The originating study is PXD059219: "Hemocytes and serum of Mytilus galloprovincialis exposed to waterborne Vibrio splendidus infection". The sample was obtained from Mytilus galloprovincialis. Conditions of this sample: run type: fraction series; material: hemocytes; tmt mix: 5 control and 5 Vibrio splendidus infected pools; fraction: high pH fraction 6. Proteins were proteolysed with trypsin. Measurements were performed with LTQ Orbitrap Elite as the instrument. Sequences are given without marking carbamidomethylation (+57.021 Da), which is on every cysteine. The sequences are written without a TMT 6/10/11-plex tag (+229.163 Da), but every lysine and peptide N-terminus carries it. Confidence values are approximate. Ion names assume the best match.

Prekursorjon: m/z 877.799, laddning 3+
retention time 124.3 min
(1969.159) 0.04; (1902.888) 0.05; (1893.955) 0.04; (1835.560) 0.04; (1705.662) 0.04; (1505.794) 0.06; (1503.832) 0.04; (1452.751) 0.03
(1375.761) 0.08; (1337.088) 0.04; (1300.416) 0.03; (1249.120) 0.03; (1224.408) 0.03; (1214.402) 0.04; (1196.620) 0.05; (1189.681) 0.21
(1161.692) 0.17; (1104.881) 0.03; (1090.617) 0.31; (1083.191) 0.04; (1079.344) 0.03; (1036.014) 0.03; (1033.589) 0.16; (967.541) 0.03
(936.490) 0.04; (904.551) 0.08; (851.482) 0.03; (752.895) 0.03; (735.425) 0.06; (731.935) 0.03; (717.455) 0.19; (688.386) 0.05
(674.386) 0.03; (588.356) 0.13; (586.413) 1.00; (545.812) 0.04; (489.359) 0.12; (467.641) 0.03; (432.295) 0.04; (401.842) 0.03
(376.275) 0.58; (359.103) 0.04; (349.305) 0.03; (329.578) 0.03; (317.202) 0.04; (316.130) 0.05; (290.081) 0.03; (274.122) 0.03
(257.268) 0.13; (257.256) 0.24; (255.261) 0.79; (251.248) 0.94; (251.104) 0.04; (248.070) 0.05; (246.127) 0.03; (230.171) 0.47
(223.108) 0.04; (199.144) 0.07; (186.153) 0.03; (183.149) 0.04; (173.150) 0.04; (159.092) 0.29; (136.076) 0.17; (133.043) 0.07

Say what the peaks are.
y1 +K = 376.275 | y2 +I = 489.359 | y3 +P = 586.413 | y4 +M = 717.455 | y6 +SY = 967.541 | b1 +S = 317.202 | b4 +KTE = 904.551 | b5 +E = 1033.589 | b6 +G = 1090.617 | b6++ = 545.812 | b7 +V = 1189.681 | b8 +W = 1375.761 | b8++ = 688.386 | b9++ +E = 752.895 | a7 = 1161.692 | int. SY-CO = 223.108 | int. CS = 248.070 | int. SY = 251.104 | int. EC = 290.081 | int. WE = 316.130 | int. KTE = 588.356 | immonium C(cam) = 133.043 | immonium Y = 136.076 | immonium W = 159.092 | intact tag = 230.171

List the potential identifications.
SKTEEGVWECSYMPIK
P(correct): 0.99